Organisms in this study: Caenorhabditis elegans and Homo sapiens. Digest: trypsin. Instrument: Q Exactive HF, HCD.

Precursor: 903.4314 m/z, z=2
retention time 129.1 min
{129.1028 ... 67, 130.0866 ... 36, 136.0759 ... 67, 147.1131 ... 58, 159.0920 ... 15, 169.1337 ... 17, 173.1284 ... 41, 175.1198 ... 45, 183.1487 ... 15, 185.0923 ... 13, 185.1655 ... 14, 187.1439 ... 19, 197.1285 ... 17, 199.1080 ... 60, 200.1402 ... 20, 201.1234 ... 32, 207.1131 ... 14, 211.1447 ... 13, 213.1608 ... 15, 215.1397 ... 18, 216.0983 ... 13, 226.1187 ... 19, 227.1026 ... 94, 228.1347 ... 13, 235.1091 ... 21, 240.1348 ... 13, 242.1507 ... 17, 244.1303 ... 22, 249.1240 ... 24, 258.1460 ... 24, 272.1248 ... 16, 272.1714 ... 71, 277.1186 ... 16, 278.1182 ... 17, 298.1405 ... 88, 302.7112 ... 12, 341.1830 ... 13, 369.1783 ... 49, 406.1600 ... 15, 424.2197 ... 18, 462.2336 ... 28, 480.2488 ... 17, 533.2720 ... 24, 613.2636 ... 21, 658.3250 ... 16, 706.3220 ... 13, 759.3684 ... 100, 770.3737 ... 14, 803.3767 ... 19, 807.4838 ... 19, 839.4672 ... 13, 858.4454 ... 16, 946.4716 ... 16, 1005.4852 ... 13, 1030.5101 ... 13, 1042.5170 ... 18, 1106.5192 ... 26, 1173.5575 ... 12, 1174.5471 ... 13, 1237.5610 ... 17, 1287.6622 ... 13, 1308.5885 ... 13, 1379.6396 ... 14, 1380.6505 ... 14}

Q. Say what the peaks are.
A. 129.10 -> y1-H2O, 130.09 -> y1-NH3, 147.11 -> y1, 159.09 -> Imm-W, 173.13 -> a2, 201.12 -> b2, 258.15 -> y2-H2O, 272.12 -> int EAA, 298.14 -> int PEA, 369.18 -> int PEAA, 462.23 -> y3, 480.25 -> b5-H2O, 533.27 -> y4, 613.26 -> int PEAWE, 759.37 -> y6, 803.38 -> y14 2+, 858.45 -> y7, 1005.49 -> y8, 1042.52 -> y9-CH4SO, 1106.52 -> y9, 1173.56 -> y10-CH4SO, 1237.56 -> y10, 1308.59 -> y11, 1379.64 -> y12, 1380.65 -> y12 iso1

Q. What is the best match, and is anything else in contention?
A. SLPEAAMTM[Oxidation]VPEAWEK (very strong)

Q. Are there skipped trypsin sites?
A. No.

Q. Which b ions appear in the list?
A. b2.

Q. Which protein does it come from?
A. glutamate synthase (NADH) (CELE_W07E11.1, K8F7V7, Caenorhabditis elegans), residues 316 to 331.